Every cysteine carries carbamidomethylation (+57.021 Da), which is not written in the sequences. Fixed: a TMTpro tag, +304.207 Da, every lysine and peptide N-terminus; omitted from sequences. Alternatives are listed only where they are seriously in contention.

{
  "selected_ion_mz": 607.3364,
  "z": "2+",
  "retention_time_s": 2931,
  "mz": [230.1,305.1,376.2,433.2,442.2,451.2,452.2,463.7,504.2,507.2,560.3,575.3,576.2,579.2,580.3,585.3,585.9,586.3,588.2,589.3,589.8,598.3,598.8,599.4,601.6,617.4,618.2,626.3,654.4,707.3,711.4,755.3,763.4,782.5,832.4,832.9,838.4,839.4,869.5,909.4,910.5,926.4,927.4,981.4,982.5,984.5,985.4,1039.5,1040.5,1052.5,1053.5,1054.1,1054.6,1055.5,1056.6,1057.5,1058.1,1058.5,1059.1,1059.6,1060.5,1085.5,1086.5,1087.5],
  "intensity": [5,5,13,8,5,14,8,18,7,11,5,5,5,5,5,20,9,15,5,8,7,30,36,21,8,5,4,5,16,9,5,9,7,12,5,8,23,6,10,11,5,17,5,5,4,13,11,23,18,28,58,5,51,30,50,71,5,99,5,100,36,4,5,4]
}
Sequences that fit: {"AMFTNGLR": "very high"}
Elemental formula: C47[13C]7H89N13[15N]2O14S
Theoretical neutral mass: 1212.6610 Da
Share of listed intensity explained: 22%
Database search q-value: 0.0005
From protein: Kelch-like ECH-associated protein 1 (KEAP1, Q14145)
Residues: 109-116
Protein's organism: Homo sapiens
Neutral mass: 1212.658 Da
What each peak is:
* 230.1 = y4^2+
* 376.2 = b1
* 442.2 = y4-NH3
* 507.2 = b2
* 560.3 = y5
* 598.8 = precursor-H2O^2+
* 626.3 = a3
* 654.4 = b3
* 707.3 = y6
* 755.3 = b4
* 838.4 = y7
* 839.4 = y7 M+1
* 869.5 = b5
* 909.4 = b6-NH3
* 910.5 = b6-NH3 M+1
* 926.4 = b6
* 927.4 = b6 M+1
* 1039.5 = b7
* 1040.5 = b7 M+1

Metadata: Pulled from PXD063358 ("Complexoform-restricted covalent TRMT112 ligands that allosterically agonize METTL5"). Organism(s): Homo sapiens. The sample: strain: Ramos; material: cells; extract: streptavidin enrichment of probe-labelled proteins (protein-directed ABPP); method: TMT multiplex, MS3, Orbitrap; multiplexed conditions: DMSO or competitors FWG-1A, FWG-1B, FWG-2A, FWG-2B (50 µM, 3 h) followed by alkyne probes FWG-3A, FWG-3B, FWG-4A, FWG-4B (10 µM, 1 h); fraction: 10. Proteins were proteolysed with trypsin. Fragmentation technique: CID. Expect fragment mass errors of up to 0.5 m/z.